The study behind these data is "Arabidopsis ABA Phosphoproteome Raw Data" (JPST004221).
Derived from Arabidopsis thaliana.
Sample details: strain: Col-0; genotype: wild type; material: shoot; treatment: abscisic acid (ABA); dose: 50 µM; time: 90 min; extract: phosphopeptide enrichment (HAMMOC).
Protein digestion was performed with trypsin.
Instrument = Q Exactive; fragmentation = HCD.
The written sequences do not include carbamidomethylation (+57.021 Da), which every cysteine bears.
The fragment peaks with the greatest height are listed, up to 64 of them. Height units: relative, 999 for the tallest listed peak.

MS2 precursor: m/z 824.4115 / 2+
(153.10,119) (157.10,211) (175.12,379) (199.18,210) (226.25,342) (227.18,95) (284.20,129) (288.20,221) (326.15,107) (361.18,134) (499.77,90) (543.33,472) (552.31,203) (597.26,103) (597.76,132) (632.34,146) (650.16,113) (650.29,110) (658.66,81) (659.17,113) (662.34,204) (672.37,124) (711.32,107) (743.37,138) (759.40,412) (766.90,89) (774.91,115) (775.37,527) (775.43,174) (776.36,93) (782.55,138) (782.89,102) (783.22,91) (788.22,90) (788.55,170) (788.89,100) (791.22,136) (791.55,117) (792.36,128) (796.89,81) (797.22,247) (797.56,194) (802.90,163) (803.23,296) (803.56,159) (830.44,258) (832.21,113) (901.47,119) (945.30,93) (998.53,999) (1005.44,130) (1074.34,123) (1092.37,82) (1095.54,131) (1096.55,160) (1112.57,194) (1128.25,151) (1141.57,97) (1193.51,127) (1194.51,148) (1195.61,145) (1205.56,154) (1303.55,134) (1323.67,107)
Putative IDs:
1. IIGAT(ph)NPAASEPGTIR	secure, 99%
PTMs: phosphorylation on T5; Molecular formula: C67H115N20O26P; Share of listed intensity explained: 44%; Bond coverage: 11 of 15; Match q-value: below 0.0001; Protein match: Nucleoside diphosphate kinase 1 (NDK1, P39207); Residues: 87-102; Protein's organism: Arabidopsis thaliana; Observed mass: 1646.808 Da
Fragment ions:
175.12  y1+
288.20  y2+
543.33  y5+
672.37  y6+
759.40  y7+
830.44  y8+
901.47  y9+
998.53  y10+
499.77  y10++
1112.57  y11+
711.32  y14++
227.18  b2+
284.20  b3+
650.29  b6+
1095.54  y11-NH3+
1195.61  y12-H3PO4+
1323.67  y14-H3PO4+
662.34  y14-H3PO4++
552.31  b6-H3PO4+
199.18  a2+
1096.55  y11-NH3+ iso1